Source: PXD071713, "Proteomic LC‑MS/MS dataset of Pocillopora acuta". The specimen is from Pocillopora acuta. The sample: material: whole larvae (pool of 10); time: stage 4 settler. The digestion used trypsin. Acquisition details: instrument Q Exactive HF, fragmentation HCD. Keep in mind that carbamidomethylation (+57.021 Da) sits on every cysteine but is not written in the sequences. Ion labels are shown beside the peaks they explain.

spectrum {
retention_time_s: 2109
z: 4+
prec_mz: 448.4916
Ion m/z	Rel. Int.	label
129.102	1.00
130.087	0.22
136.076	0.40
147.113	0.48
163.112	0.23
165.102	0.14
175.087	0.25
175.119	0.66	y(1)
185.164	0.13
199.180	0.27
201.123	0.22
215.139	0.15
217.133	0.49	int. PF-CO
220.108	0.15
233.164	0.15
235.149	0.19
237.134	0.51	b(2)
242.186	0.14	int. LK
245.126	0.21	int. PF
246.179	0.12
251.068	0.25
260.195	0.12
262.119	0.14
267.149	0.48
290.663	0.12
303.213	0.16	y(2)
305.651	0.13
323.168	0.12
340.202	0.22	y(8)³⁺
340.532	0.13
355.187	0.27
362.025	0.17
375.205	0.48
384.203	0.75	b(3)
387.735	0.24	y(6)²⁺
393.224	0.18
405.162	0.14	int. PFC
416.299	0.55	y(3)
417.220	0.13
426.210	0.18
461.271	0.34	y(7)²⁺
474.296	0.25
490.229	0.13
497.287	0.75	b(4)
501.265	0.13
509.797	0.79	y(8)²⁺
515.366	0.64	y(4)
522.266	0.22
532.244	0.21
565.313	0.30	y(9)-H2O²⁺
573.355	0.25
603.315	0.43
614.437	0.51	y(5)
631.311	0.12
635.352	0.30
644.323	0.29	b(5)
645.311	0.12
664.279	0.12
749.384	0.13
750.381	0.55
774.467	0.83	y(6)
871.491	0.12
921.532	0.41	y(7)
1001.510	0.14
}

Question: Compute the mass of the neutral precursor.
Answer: From (m/z − 1.00728) × 4 we get 1789.937 Da.

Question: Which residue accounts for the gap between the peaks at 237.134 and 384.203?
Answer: The separation is 147.069, consistent with phenylalanine (F) at residue mass 147.068.

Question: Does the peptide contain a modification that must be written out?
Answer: Yes, this peptide has oxidation on M5.

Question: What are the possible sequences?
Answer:
* VHFLM(ox)EPFCVVLKR, firm

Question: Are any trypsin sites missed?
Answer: 1, after K13.

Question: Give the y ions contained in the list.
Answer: y1, y2, y3, y4, y5, y6, y7 and y8.

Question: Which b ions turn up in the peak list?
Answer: b2, b3, b4 and b5.

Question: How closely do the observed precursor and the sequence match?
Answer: Theoretical m/z = 448.4916, thus error = +0.1 ppm.